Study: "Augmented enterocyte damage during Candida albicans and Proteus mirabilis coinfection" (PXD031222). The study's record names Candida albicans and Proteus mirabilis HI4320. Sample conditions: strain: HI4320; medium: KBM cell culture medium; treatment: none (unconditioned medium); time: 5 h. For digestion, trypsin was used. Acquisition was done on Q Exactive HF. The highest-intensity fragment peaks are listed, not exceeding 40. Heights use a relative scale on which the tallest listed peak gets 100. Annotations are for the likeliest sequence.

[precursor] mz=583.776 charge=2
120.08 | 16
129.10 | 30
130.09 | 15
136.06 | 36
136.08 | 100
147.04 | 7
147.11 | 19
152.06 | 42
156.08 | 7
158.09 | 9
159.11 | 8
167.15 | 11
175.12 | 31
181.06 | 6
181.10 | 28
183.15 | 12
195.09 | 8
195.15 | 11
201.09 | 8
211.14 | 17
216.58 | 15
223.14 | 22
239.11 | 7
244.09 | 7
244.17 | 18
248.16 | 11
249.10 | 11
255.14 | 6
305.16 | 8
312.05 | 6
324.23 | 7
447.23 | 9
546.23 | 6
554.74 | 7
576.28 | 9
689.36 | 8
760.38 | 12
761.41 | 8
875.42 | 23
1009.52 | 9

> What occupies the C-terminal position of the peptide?
The residue is arginine (R).

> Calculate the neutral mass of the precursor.
1165.537 Da, found by subtracting 1.00728 from the m/z and multiplying the difference by 2.

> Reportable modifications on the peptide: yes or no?
Modifications to report: none.

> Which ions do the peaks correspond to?
y1 at 175.12, y4 at 447.23, y5 at 576.28, y6 at 689.36, y7 at 760.38, y8 at 875.42, y1-NH3 at 158.09, imm(Y) at 136.08

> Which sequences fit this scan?
YQDALENASR [confident]